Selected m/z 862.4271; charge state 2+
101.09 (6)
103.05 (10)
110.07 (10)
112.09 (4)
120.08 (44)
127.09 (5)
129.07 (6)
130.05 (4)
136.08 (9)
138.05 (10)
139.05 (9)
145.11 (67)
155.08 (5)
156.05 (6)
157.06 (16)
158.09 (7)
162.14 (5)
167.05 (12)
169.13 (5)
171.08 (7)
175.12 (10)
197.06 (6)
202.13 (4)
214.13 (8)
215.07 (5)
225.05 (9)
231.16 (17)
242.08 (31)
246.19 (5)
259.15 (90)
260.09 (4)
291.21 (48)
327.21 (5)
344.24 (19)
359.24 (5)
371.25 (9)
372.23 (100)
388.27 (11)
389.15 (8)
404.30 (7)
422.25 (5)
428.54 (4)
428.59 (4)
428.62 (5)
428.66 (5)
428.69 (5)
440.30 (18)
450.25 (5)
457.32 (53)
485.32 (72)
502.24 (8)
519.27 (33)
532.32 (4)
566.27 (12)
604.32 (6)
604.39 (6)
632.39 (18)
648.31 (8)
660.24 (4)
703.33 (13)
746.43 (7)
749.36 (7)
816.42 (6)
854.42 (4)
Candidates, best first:
#1 [iTRAQ4plex]-NLLFNDNTEC[Carbamidomethyl]LAR, near certain, 99%
Mods: an iTRAQ 4-plex tag on the N-terminus and carbamidomethylation on C10
Elemental formula: C70[13C]3H118N21[15N]O24S
Theoretical neutral mass: 1722.8481 Da
From protein: Lactotransferrin (LTF, P02788)
Taxon: Homo sapiens
Order not shown by the fragments: D6-N7, L11-A12
Ions assigned: 175.12 y1, 359.24 y3, 519.27 y4, 648.31 y5, 749.36 y6, 259.15 b1, 372.23 b2, 485.32 b3, 632.39 b4, 746.43 b5, 158.09 y1-NH3, 502.24 y4-NH3, 231.16 a1, 344.24 a2, 457.32 a3, 604.39 a4, 112.09 immonium R-NH3, 120.08 immonium F, 145.11 tag ion

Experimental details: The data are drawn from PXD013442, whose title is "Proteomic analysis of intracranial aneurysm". Origin (species): Homo sapiens. Recorded for this sample: material: brain vessel tissue; groups in itraq mix: control and three intracranial aneurysm subgroups (pooled). Digestion was done with trypsin. How were the spectra acquired? On LTQ Orbitrap, using HCD.